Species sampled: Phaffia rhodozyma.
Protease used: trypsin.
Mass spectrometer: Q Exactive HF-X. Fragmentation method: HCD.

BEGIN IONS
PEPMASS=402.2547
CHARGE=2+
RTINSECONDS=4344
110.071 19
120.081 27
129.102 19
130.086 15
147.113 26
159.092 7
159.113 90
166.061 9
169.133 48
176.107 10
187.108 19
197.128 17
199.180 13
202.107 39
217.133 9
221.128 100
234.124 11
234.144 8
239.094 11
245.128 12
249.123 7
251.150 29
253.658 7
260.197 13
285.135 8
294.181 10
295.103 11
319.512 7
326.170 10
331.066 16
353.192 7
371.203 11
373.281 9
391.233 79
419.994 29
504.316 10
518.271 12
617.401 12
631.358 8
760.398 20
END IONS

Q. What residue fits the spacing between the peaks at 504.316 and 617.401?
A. The spacing comes out at 113.085. That corresponds to leucine or isoleucine (L/I), residue mass 113.084.

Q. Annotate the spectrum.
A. 120.08 [imm(F)] | 129.10 [y1-H2O] | 130.09 [y1-NH3] | 147.11 [y1] | 159.11 [a2] | 187.11 [b2] | 294.18 [y2] | 391.23 [y3] | 504.32 [y4] | 617.40 [y5]

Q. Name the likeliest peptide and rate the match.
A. SVLIPFK
Match probability: 99%
Not ruled out: nothing close

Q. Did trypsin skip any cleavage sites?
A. No site was missed.

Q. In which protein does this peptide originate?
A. Synaptic vesicle transporter SVOP and related transporters (Major facilitator superfamily) (A0A0F7SYZ6), residues 319 to 325.

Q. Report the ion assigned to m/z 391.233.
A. Peak at m/z 391.233, assigned y3: the last 3 residues (PFK), charge 1+.